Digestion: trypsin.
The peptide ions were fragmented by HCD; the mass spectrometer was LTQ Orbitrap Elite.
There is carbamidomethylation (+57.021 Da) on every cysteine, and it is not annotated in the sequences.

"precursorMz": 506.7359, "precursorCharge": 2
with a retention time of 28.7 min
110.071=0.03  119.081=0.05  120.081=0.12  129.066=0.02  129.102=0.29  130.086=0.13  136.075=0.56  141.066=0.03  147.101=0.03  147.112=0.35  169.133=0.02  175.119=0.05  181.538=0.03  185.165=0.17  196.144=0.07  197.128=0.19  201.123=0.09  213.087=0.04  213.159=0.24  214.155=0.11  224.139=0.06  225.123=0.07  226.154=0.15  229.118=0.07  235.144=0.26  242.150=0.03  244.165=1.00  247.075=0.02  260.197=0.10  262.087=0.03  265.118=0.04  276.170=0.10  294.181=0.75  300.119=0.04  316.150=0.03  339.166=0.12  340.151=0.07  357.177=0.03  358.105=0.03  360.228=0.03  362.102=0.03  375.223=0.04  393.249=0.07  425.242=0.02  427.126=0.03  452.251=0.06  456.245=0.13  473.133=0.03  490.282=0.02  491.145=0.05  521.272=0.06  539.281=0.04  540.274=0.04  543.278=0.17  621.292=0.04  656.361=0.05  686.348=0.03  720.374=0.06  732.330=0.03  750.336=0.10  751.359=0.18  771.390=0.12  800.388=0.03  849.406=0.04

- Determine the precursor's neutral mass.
  By the relation M = (m/z − 1.00728) × 2, M is 1011.457 Da.

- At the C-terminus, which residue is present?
  Lysine, written K.

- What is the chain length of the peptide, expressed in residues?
  Residues: 8.

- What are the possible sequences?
  YVEDMDLK
Match probability: 99%

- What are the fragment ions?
  136.075	immonium Y
147.112	y1
129.102	y1-H2O
235.144	a2
130.086	y1-NH3
750.336	y6
260.197	y2
491.145	EDMD internal
621.292	y5
849.406	y7
375.223	y3
362.102	DMD internal
732.330	y6-H2O
Apparently also in the isolation window: QLDLSPDPK/2 at m/z 506.77, with b2 242.150, y2 244.165, b3 357.177, y4 456.245, y5 543.278, y6 656.361, y7 771.390